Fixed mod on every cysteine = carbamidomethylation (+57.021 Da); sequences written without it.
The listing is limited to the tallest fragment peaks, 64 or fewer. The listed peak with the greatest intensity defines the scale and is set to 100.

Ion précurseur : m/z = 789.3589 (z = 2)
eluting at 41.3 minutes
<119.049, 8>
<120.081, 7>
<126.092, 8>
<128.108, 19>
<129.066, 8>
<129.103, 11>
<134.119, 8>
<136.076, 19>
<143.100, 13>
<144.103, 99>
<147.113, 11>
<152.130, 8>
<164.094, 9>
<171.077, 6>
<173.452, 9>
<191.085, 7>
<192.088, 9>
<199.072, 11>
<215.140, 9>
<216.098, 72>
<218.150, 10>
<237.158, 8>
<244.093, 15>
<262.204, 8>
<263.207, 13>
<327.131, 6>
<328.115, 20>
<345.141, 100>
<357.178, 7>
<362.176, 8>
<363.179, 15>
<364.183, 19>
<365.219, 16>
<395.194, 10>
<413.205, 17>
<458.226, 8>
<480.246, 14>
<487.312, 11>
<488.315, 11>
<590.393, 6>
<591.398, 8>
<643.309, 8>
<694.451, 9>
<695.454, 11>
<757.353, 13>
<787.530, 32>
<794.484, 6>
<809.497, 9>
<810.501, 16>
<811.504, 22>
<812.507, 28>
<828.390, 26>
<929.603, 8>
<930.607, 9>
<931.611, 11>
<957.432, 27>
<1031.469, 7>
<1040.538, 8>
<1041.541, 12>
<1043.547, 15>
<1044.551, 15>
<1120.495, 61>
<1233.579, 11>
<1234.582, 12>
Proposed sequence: no reliable match

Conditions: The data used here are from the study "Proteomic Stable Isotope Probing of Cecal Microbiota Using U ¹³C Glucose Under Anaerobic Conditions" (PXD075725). Proteomic stable isotope probing was used to identify active members of mouse cecal microbiota that assimilate carbon from glucose. Cecal microbiota were incubated anaerobically in deoxygenated M9 medium with 100% U-13C glucose, and proteins were analysed by metaproteomics to measure 13C incorporation. Recorded for this sample: organism: mouse cecal microbiota; treatment: 100% U-13C glucose labelling; medium: deoxygenated M9 medium with 0.3 g/L sodium thioglycolate; setting: anaerobic incubation. The digest was prepared with trypsin. The instrument in this experiment was Orbitrap Fusion Lumos; ions were fragmented by HCD.